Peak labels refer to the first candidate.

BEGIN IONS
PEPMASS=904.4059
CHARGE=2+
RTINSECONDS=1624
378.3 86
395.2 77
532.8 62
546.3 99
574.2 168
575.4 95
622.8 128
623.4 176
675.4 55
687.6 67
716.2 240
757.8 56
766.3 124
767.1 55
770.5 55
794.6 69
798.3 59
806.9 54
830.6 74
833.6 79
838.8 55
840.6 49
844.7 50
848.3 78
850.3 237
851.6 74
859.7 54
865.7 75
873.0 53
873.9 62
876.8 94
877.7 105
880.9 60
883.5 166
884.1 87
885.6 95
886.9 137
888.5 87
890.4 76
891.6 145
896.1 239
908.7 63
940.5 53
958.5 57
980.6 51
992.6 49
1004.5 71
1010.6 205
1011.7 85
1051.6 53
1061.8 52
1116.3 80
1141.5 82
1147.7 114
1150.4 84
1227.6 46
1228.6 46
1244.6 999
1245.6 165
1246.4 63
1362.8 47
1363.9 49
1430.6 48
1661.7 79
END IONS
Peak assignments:
* 378.3 = b3
* 546.3 = b4-H2O
* 574.2 = y9^2
* 622.8 = y10^2
* 716.2 = y11^2
* 766.3 = y12^2
* 770.5 = a6
* 798.3 = b6
* 850.3 = y7
* 940.5 = b7-H2O
* 958.5 = b7
* 1010.6 = y8
* 1011.7 = y8 isotope
* 1147.7 = y9
* 1227.6 = y10-NH3
* 1244.6 = y10
* 1245.6 = y10 isotope
* 1362.8 = b10
* 1363.9 = b10 isotope
* 1430.6 = y11
* 1661.7 = b13
Proposed peptide: LYTWPHC(cam)PFC(cam)NNAK
Estimated probability: 0.99
Theoretical neutral mass: 1806.7970 Da; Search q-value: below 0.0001; Protein: Glutaredoxin (grxC, A0A6N3HK20); Position in protein: 6-19; Taxon: Eubacterium limosum; Observed mass: 1806.797 Da

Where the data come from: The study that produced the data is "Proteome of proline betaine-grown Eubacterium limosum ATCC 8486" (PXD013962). The sample comes from Eubacterium limosum. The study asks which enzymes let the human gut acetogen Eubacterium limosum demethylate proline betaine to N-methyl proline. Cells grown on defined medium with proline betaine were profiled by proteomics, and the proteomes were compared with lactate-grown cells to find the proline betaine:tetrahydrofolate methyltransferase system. Protease: trypsin. Acquisition instrument: Orbitrap Fusion. Expect fragment mass errors of up to 0.5 m/z.